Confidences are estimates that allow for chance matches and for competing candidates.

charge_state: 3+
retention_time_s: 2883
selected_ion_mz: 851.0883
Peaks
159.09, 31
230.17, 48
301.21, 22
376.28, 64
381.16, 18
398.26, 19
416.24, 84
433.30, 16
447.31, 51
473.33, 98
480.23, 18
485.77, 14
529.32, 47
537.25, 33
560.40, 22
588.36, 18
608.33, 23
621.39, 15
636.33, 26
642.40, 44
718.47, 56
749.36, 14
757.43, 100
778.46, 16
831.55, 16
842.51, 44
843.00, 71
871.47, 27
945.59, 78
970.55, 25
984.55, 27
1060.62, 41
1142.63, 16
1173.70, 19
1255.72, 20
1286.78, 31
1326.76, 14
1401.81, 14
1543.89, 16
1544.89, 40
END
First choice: [+229.1629]-C[+47.9847]VGVGESDGSIWNPDGIDPK[+229.1629] (tentative)
Measured neutral mass: 2550.243 Da
Assignments: 376.28 (y1) | 473.33 (y2) | 588.36 (y3) | 970.55 (y7) | 485.77 (y7++) | 381.16 (b1) | 480.23 (b2) | 537.25 (b3) | 636.33 (b4) | 608.33 (a4) | 159.09 (Imm-W) | 230.17 (tag ion)

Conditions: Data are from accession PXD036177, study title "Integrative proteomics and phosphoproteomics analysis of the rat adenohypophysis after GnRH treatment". The sample was taken from Rattus norvegicus. Adenohypophysis lysed in 8 M urea, reduced, alkylated, trypsin digested, TMT labelled, high-pH reverse-phase fractionated, IMAC phosphopeptide enrichment; EASY-nLC 1200 nanoLC coupled to Q Exactive HF-X, DDA, MaxQuant. Sample conditions: material: adenohypophysis; multiplexed conditions: negative control and GnRH (gonadorelin) treated. The peptides result from digestion with trypsin. Fragmentation was done with HCD.